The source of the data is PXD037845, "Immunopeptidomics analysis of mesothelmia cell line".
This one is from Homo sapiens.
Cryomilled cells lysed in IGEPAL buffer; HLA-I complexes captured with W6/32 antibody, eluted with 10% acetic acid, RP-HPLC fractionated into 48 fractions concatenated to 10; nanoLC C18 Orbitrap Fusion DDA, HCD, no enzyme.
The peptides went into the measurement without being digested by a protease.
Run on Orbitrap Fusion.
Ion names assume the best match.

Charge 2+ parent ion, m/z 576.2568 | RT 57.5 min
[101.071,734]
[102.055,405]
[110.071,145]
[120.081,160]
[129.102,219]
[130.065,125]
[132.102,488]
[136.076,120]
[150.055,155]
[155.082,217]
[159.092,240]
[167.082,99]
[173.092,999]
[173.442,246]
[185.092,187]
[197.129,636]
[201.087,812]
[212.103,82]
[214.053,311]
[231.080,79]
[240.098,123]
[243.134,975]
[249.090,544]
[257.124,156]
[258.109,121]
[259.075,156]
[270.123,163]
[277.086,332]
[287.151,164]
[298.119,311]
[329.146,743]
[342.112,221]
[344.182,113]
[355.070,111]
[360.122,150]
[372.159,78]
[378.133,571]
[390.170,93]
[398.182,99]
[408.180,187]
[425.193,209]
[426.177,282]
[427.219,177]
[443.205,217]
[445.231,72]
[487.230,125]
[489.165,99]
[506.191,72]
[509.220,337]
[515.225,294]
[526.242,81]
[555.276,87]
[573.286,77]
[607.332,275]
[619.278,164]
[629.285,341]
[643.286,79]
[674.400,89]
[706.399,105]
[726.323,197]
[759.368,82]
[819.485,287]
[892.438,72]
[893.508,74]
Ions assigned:
132.102 y(1)
408.180 y(3)
201.087 b(2)
329.146 b(3)
515.225 b(4)
643.286 b(5)
243.134 y(2)-H2O
344.182 y(3)-CH4SO
390.170 y(3)-H2O
445.231 y(4)-CH4SO
573.286 y(5)-CH4SO
619.278 y(5)-H2O
759.368 y(6)-CH4SO
726.323 b(6)-H2O
173.092 a(2)
487.230 a(4)
360.122 TM[Oxidation]E-H2O internal
378.133 TM[Oxidation]E internal
443.205 QWQ internal
506.191 QTM[Oxidation]E internal
101.071 Q immonium
102.055 E immonium
159.092 W immonium
Proposed peptide: AEQWQTM[Oxidation]EI
How sure: confident, 99%
Monoisotopic mass: 1150.4965 Da; Matched intensity: 50%; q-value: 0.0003; From protein: DNA-directed RNA polymerase I subunit RPA43 (POLR1F, Q3B726); Residues: 163-171